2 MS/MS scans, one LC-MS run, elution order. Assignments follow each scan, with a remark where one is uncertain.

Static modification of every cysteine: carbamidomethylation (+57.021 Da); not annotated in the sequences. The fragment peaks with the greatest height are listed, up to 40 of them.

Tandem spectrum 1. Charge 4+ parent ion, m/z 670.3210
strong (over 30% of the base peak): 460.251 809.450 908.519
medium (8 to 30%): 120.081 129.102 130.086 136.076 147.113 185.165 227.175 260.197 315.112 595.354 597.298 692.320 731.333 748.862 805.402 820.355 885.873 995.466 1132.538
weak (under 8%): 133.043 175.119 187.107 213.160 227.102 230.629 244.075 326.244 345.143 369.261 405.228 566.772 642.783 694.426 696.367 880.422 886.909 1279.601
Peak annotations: 147.113 is y1+; 260.197 is y2+; 995.466 is y8+; 1132.538 is y9+; 566.772 is y9++; 1279.601 is y10+; 820.355 is y13++; 885.873 is y14++; 213.160 is b2+; 369.261 is b3+; 595.354 is b5+; 694.426 is b6+; 809.450 is b7+; 405.228 is b7++; 908.519 is b8+; 129.102 is y1-H2O+; 130.086 is y1-NH3+; 731.333 is y12-H2O++; 185.165 is a2+; 227.102 is int PE; 120.081 is immonium F; 133.043 is immonium C(cam)
Candidates, best first:
1. LVRPEVDVMCT[Formyl]AFHDNEETFLK 85%
Mods: formylation on T11 | Elemental formula: C117H180N30O38S2 | Cleavages seen: 12 of 21

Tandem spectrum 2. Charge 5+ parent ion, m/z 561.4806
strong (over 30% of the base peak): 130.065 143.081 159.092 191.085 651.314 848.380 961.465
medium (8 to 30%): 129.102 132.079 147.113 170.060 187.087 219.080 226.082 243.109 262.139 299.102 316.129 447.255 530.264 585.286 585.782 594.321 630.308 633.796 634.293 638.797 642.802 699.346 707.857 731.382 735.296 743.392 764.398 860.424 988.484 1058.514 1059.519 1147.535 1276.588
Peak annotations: 147.113 is y1+; 262.139 is y2+; 447.255 is y4+; 594.321 is y5+; 731.382 is y6+; 860.424 is y7+; 988.484 is y8+; 1059.519 is y9+; 530.264 is y9++; 651.314 is y11++; 707.857 is y12++; 764.398 is y13++; 735.296 is b7+; 848.380 is b8+; 961.465 is b9+; 1147.535 is b10+; 1276.588 is b11+; 638.797 is b11++; 129.102 is y1-H2O+; 585.286 is y10-H2O++; 585.782 is y10-NH3++; 642.802 is y11-NH3++; 699.346 is y12-NH3++; 243.109 is int NQ; 316.129 is int WE; 159.092 is immonium W
Candidates, best first:
1. SM[Oxidation]GGKED[Methyl]LIWELLNQAQEHFGKDK 35%
2. SM[Oxidation]GGKE[Methyl]DLIWELLNQAQEHFGKDK 30%
3. SM[Oxidation]GGK[Methyl]EDLIWELLNQAQEHFGKDK 25%

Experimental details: organism=Homo sapiens. Serum proteomes were profiled longitudinally in mother-infant dyads with HLA-conferred type 1 diabetes susceptibility, where infants were weaned to extensively hydrolyzed or regular infant formula. Maternal samples were taken in pregnancy, at delivery and postpartum, and infant samples from cord blood onward, to study feeding effects, dyad correlations and perinatal and age-related changes. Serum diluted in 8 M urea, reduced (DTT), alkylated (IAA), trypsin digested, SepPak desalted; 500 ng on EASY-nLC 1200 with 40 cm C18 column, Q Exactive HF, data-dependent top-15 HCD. Conditions of this sample: material: cord blood serum; clinical group: HLA-conferred type 1 diabetes risk; time: birth. Enzymatic digestion was performed using trypsin. Instrument: Q Exactive HF, HCD.